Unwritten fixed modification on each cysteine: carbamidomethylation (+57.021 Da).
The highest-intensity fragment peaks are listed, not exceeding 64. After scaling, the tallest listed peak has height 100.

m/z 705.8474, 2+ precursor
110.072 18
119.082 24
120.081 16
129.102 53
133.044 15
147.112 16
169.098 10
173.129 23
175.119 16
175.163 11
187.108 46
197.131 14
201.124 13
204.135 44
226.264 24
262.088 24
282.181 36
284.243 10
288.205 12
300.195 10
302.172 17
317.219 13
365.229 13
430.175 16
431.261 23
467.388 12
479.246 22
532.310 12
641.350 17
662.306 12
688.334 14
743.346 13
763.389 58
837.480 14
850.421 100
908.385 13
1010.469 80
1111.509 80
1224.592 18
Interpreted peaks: 129.102 is y1-H2O | 133.044 is imm(C(cam)) | 147.112 is y1 | 169.098 is b2-H2O | 173.129 is int. SI-CO | 187.108 is b2 | 201.124 is int. SI | 204.135 is y2 | 262.088 is int. TC | 282.181 is b3-H2O | 300.195 is b3 | 302.172 is int. SIT | 317.219 is y3 | 431.261 is y4 | 763.389 is y8 | 850.421 is y9 | 1010.469 is y10 | 1111.509 is y11 | 1224.592 is y12
Proposed peptides: {"VSITCSGSTSNIGK": 0.99}
Molecular formula: C56H99N17O23S | Monoisotopic mass: 1409.6820 Da | Error: -1.3 ppm | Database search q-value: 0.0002 | Residues whose order the peaks leave open: V1-S2, G7-S10

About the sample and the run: Protein digestion was performed with trypsin. Acquired on Orbitrap Exploris 480.